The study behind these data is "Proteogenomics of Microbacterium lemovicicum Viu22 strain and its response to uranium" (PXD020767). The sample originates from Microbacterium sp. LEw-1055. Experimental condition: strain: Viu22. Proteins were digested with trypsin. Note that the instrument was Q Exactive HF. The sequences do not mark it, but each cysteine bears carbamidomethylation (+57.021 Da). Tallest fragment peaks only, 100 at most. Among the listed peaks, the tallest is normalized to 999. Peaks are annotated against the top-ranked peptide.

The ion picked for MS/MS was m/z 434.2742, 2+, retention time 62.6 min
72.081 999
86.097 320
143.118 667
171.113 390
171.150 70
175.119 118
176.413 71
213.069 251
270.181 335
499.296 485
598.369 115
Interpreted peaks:
m/z 72.081: imm. V
m/z 86.097: imm. L/I
m/z 143.118: a2+
m/z 171.113: b2+
m/z 175.119: y1+
m/z 270.181: b3+
m/z 499.296: y4+
m/z 598.369: y5+
ID: GLVVPNIR (confidence 0.99)
Modifications: none
Elemental formula: C39H70N12O10
Precursor error: +0.1 ppm
Share of listed intensity explained: 90%
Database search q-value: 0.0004
Order taken from the database: G1-L2, P5-I7